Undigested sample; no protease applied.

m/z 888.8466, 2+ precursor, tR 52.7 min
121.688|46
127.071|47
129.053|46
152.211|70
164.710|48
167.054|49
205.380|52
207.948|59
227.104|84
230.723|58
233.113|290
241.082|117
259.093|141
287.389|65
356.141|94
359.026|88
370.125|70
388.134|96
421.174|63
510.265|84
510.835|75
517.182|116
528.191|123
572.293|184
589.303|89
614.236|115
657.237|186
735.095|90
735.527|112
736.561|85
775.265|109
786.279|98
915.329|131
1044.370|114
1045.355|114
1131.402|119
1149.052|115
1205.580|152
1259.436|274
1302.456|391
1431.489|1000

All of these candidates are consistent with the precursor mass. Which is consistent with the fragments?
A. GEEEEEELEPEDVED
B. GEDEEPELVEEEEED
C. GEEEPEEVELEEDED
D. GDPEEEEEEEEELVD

(D)

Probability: 99%
Ion assignments: y2 (233.113), b5 (528.191), b6 (657.237), b7 (786.279), b8 (915.329), b9 (1044.370), b11 (1302.456), b12 (1431.489), int(PE) (227.104), int(EE-H2O) (241.082), int(EE) (259.093), int(EEE-H2O) (370.125), int(EEE) (388.134)